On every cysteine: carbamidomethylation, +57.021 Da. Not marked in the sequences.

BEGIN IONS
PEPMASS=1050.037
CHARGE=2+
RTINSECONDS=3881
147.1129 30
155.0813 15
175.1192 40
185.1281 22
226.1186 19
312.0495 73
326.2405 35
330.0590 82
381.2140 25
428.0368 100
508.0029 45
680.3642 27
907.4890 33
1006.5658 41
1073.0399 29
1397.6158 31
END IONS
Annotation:
147.1129	y1+
185.1281	b2+
381.2140	y3+
680.3642	y6+
907.4890	y8+
1006.5658	y9+
Match: IAYSGDSQSAIVLNALDYAK
Match probability: 90%
Modified residues: none
Molecular formula: C93H147N23O32
Calculated monoisotopic mass: 2098.0582 Da
Share of listed intensity explained: 27%
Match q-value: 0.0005

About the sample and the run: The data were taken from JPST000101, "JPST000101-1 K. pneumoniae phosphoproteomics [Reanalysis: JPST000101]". The sample is from Klebsiella pneumoniae. The protein sample was treated with trypsin for digestion. Mass spectrometer used: TripleTOF 5600.